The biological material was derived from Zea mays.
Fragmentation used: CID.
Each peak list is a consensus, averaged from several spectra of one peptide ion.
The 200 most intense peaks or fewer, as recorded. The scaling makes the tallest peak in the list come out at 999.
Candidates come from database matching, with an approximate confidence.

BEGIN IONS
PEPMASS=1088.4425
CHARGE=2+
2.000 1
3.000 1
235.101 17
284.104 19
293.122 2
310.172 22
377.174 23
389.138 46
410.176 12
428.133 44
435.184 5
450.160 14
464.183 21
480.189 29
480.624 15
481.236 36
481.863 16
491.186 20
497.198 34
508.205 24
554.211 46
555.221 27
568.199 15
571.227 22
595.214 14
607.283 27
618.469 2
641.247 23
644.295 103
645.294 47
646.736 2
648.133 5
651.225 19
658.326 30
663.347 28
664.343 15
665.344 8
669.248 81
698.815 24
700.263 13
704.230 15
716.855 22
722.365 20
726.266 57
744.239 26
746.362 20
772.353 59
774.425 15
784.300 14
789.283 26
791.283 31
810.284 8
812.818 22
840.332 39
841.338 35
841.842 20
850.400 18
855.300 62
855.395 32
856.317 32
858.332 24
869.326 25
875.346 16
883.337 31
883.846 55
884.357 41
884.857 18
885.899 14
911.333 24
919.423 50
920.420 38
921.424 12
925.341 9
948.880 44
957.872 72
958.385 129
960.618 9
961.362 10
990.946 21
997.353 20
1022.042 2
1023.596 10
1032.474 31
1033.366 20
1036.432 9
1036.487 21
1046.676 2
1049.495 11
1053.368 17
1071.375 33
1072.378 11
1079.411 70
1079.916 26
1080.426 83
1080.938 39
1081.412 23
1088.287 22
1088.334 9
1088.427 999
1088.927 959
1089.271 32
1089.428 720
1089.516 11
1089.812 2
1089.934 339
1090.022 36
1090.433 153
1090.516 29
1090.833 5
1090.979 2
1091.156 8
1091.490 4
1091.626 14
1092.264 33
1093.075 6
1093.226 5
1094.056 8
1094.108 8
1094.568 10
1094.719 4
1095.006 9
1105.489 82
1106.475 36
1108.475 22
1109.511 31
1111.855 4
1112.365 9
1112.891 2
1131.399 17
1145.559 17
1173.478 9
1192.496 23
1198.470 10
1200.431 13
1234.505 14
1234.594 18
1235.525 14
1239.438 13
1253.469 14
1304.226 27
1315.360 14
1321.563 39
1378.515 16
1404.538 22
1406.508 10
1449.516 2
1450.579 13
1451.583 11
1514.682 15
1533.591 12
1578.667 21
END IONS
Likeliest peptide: FDFSGN[Deamidated]GESEGEFQYGNYK
P(correct): 0.99
Lower-ranked matches: nothing close
Calculated mass: 2174.8705 Da; Explained intensity: 67%; Backbone bonds with an ion: 13 of 18; Stretches of unproven order: F1-F3, G11-E12, G16-N17, Y18-K19
Assigned peaks: 235.101 a2, 310.172 y2, 410.176 b3, 481.236 y4, 497.198 b4, 554.211 b5, 555.221 b5 iso1, 641.247 a6, 644.295 y5, 645.294 y5 iso1, 651.225 b6-18, 669.248 b6, 726.266 b7, 772.353 y6, 840.332 y15^2, 855.300 b8, 856.317 b8 iso1, 875.346 y16-17^2, 883.846 y16^2, 884.357 y16^2 iso1, 884.857 y16^2 iso2, 919.423 y7, 920.420 y7 iso1, 921.424 y7 iso2, 948.880 y17-17^2, 1053.368 b10-18, 1071.375 b10, 1072.378 b10 iso1, 1079.411 precursor-18^2, 1079.916 precursor-18^2 iso1, 1088.427 precursor^2, 1088.927 precursor^2 iso1, 1089.428 precursor^2 iso2, 1089.934 precursor^2 iso3, 1105.489 y9, 1106.475 y9 iso1, 1234.505 y10, 1235.525 y10 iso1, 1239.438 b12-18, 1321.563 y11, 1404.538 b13, 1450.579 y12, 1451.583 y12 iso1